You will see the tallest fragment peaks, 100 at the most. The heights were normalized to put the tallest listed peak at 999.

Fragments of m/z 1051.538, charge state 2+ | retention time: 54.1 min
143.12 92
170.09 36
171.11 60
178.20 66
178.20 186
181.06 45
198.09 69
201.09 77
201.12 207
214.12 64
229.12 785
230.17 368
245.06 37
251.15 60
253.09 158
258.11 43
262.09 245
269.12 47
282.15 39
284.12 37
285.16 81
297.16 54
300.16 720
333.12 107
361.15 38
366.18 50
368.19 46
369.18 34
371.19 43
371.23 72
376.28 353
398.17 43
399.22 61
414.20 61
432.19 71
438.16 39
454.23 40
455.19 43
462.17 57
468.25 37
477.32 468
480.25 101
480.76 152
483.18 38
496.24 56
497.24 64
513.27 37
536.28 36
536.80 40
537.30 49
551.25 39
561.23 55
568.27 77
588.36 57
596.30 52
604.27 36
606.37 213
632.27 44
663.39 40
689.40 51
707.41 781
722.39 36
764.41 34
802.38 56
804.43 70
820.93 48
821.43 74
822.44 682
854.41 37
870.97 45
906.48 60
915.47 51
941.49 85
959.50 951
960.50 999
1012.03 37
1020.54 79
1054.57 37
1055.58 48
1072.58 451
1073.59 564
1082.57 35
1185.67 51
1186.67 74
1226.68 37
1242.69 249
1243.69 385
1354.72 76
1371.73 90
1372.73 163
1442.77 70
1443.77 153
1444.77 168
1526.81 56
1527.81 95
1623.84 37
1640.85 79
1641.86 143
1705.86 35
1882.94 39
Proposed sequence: VEAVNM(+15.99)AEGIIHDTETK(+229.16) - firm
PTMs: oxidation on M6 and a TMT 6/10/11-plex tag on K17; Molecular formula: C86[13C]4H149N22[15N]O32S; Theoretical neutral mass: 2101.0564 Da; Share of listed intensity explained: 73%; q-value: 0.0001; Source protein: Stress-70 protein, mitochondrial (Hspa9, P38647); Protein's organism: Mus musculus
Marked peaks: 960.50 [y6 13C] | 959.50 [y6] | 229.12 [b2] | 707.41 [y4] | 300.16 [b3] | 822.44 [y5] | 1073.59 [y7 13C] | 477.32 [y2] | 1072.58 [y7] | 230.17 [whole tag] | 376.28 [y1] | 1242.69 [y9] | 262.09 [int NM(+15.99)] | 606.37 [y3] | 201.12 [a2] | 253.09 [int HD] | 333.12 [int NM(+15.99)A] | 143.12 [int AV-CO] | 1371.73 [y10] | 941.49 [y6-H2O] | 285.16 [int AVN] | 201.09 [int EA] | 1186.67 [y8 13C] | 371.23 [a4] | 432.19 [int AVNM(+15.99)] | 804.43 [y5-H2O] | 1442.77 [y11] | 214.12 [int VN] | 414.20 [int EAVN] | 399.22 [b4] | 251.15 [int IH] | 171.11 [int AV] | 462.17 [int NM(+15.99)AE] | 588.36 [y3-H2O] | 496.24 [b5-NH3] | 596.30 [b6-CH4SO] | 1185.67 [y8] | 689.40 [y4-H2O] | 366.18 [int IHD] | 1055.58 [y7-H2O 13C] | 371.19 [int AEGI] | 258.11 [int AEG] | 282.15 [b3-H2O] | 483.18 [int HDTE] | 361.15 [int VNM(+15.99)] | 1054.57 [y7-H2O] | 513.27 [b5]

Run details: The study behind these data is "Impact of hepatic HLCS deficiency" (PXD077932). Sample from Mus musculus. Sample conditions: run type: fraction series; material: liver; genotype: Hlcs floxed; time: 24 h fasted; tmt mix: eGFP-injected control and iCre-injected Hlcs liver knockout; fraction: 4. Proteolytic enzyme: trypsin. Acquisition details: instrument Orbitrap Fusion Lumos, fragmentation HCD.